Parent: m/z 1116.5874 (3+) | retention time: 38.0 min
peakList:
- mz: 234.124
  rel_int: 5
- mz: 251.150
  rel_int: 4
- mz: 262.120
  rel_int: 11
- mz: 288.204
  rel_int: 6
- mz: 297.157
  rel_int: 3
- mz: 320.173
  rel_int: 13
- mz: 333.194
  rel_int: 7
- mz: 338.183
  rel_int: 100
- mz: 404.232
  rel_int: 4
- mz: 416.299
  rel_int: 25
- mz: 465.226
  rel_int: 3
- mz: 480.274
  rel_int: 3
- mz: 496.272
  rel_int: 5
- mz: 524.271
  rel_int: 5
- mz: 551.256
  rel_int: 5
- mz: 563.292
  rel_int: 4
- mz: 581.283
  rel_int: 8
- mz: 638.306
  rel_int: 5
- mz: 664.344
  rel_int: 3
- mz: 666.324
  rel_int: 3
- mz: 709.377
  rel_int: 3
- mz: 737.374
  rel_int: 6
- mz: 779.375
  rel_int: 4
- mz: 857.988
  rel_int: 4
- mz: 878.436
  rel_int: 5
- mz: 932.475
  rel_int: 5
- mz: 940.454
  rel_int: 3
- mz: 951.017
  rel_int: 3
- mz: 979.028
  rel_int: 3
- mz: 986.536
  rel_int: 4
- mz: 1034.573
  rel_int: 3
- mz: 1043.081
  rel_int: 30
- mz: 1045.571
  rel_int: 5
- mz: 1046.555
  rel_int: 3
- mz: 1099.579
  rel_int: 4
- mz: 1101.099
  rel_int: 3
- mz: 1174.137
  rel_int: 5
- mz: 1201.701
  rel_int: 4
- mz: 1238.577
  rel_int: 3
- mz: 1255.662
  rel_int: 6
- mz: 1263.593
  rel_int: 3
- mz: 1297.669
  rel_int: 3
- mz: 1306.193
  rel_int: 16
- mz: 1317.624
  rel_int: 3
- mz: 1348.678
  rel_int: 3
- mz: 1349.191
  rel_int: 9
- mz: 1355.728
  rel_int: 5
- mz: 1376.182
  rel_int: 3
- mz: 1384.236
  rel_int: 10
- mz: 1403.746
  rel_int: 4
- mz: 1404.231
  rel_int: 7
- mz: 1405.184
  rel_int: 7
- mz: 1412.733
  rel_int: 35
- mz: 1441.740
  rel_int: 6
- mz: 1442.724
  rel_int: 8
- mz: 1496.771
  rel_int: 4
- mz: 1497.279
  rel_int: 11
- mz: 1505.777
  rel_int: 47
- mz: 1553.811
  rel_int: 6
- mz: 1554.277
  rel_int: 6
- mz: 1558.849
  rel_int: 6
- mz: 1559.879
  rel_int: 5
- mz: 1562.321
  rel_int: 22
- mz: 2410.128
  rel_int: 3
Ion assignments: 416.299 (y3) | 1558.849 (y14) | 857.988 (y15(2+)) | 951.017 (y17(2+)) | 986.536 (y18(2+)) | 1043.081 (y19(2+)) | 1174.137 (y21(2+)) | 1255.662 (y22(2+)) | 1306.193 (y23(2+)) | 1355.728 (y24(2+)) | 1384.236 (y25(2+)) | 1412.733 (y26(2+)) | 1505.777 (y27(2+)) | 1562.321 (y28(2+)) | 338.183 (b3) | 524.271 (b4) | 581.283 (b5) | 638.306 (b6) | 737.374 (b7) | 1263.593 (b11) | 1034.573 (y19-NH3(2+)) | 1297.669 (y23-NH3(2+)) | 1403.746 (y26-H2O(2+)) | 1404.231 (y26-NH3(2+)) | 1496.771 (y27-H2O(2+)) | 1497.279 (y27-NH3(2+)) | 1553.811 (y28-NH3(2+)) | 320.173 (b3-H2O) | 496.272 (a4) | 709.377 (a7) | 251.150 (int. HL)
Ranking:
1. SHLWGGVTYFDIAGERPGEFIAQTLADRLK (highly likely)
Modifications: none; Formula: C153H231N41O44; Calculated mass: 3346.7099 Da; Share of listed intensity explained: 73%; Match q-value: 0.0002; Protein match: Lipoprotein (NITMOv2_0584, A0A0K2G7W4); Residues: 68-97; Species: Nitrospira moscoviensis; Neutral mass: 3346.740 Da; Residues the ladder does not order: S1-H2, F10-D11, G14-E15, P17-D27, R28-K30

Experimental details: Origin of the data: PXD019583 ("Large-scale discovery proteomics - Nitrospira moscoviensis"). The analysed material came from Nitrospira moscoviensis. Conditions of this sample: strain: M-1; genome: NZ_CP011801.1; material: cells; medium: NOB mineral salts medium with nitrite; setting: membrane bioreactor, steady state; extract: membrane protein fraction (DDM solubilised). Proteins were cut into peptides with trypsin. For these measurements the instrument was Q Exactive.